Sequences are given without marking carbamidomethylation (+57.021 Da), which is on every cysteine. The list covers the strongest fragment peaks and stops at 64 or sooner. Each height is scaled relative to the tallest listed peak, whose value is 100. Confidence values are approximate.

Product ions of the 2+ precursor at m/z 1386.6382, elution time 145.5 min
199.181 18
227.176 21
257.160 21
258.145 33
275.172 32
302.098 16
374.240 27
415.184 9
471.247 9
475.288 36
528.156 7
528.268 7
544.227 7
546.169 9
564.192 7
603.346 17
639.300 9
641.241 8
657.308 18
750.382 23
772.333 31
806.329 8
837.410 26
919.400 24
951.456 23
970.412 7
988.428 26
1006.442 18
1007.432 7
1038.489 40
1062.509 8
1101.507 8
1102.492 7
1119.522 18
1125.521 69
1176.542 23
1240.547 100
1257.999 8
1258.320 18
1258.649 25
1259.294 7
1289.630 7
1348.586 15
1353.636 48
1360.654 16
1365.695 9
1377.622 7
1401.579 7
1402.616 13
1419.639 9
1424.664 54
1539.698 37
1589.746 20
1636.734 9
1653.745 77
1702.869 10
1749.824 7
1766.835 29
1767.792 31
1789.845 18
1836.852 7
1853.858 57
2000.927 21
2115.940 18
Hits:
* LLEDGEDFSLNDALDSSNSM[Oxidation]QTVQK (almost certain, 99%)
Calculated monoisotopic mass: 2771.2443 Da; Backbone bonds with an ion: 21 of 24; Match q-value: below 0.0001; Protein match: Keratin, type I cytoskeletal 18 (Krt18, P05784); Taxon: Mus musculus; Neutral mass: 2771.262 Da; Residues the ladder does not order: E3-D4, Q24-K25
Fragment matches:
199.181 18 a2
227.176 21 b2
257.160 21 y2-H2O
258.145 33 y2-NH3
275.172 32 y2
302.098 16 EDG internal
374.240 27 y3
415.184 9 LEDG internal
471.247 9 b4
475.288 36 y4
528.156 7 unknown
528.268 7 b5
544.227 7 unknown
546.169 9 unknown
564.192 7 unknown
603.346 17 y5
639.300 9 b6-H2O
641.241 8 unknown
657.308 18 b6
750.382 23 y6
772.333 31 b7
806.329 8 unknown
837.410 26 y7
919.400 24 b8
951.456 23 y8
970.412 7 unknown
988.428 26 b9-H2O
1006.442 18 b9
1007.432 7 unknown
1038.489 40 y9
1062.509 8 unknown
1101.507 8 b10-H2O
1102.492 7 unknown
1119.522 18 b10
1125.521 69 y10
1176.542 23 unknown
1240.547 100 y11
1257.999 8 unknown
1258.320 18 unknown
1258.649 25 unknown
1259.294 7 unknown
1289.630 7 y12-CH4SO
1348.586 15 b12
1353.636 48 y12
1360.654 16 unknown
1365.695 9 unknown
1377.622 7 precursor-H2O(2+)
1401.579 7 unknown
1402.616 13 b13-NH3
1419.639 9 b13
1424.664 54 y13
1539.698 37 y14
1589.746 20 y15-CH4SO
1636.734 9 y15-NH3
1653.745 77 y15
1702.869 10 unknown
1749.824 7 unknown
1766.835 29 y16
1767.792 31 unknown
1789.845 18 unknown
1836.852 7 y17-NH3
1853.858 57 y17
2000.927 21 y18
2115.940 18 y19

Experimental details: Source species: Mus musculus. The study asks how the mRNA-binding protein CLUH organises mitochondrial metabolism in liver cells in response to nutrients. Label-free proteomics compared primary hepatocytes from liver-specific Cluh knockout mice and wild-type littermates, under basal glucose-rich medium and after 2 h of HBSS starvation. Recorded for this sample: material: primary hepatocytes; genotype: liver-specific Cluh knockout. Proteins were digested with trypsin. Which instrument and fragmentation? Q Exactive and HCD.